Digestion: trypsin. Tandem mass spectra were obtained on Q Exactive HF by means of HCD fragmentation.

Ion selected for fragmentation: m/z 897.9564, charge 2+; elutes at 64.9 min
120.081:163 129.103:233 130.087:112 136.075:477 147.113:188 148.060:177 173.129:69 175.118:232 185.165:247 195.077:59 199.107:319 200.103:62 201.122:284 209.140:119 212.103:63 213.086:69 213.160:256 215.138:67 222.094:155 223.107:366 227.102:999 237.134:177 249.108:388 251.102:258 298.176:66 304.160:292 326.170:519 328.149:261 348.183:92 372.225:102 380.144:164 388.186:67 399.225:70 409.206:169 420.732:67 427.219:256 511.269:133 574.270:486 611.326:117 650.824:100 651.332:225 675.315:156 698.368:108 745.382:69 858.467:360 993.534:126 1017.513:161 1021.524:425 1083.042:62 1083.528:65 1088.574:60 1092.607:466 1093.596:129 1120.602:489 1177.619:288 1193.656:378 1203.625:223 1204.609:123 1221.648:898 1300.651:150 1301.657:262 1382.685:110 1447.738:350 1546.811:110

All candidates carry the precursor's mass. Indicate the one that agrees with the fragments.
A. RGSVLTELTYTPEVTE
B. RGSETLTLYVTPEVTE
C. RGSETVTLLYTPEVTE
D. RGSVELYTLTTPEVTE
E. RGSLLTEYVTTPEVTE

Answer: B

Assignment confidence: secure, 99%
Peak annotations: 148.060 [y_1 +E] | 249.108 [y_2 +T] | 574.270 [y_5 +PEV] | 675.315 [y_6 +T] | 745.382 [b_7] | 858.467 [b_8 +L] | 1021.524 [b_9 +Y] | 511.269 [b_9(2+)] | 1120.602 [b_10 +V] | 1221.648 [b_11 +T] | 611.326 [b_11(2+)] | 1447.738 [b_13 +PE] | 1546.811 [b_14 +V] | 420.732 [b_8-H2O(2+)] | 1203.625 [b_11-H2O] | 1204.609 [b_11-NH3] | 651.332 [b_12-NH3(2+)] | 993.534 [a_9] | 1092.607 [a_10] | 1193.656 [a_11] | 298.176 [int. VTP] | 326.170 [int. PEV] | 328.149 [int. TPE] | 427.219 [int. VTPE] | 136.075 [imm(Y)]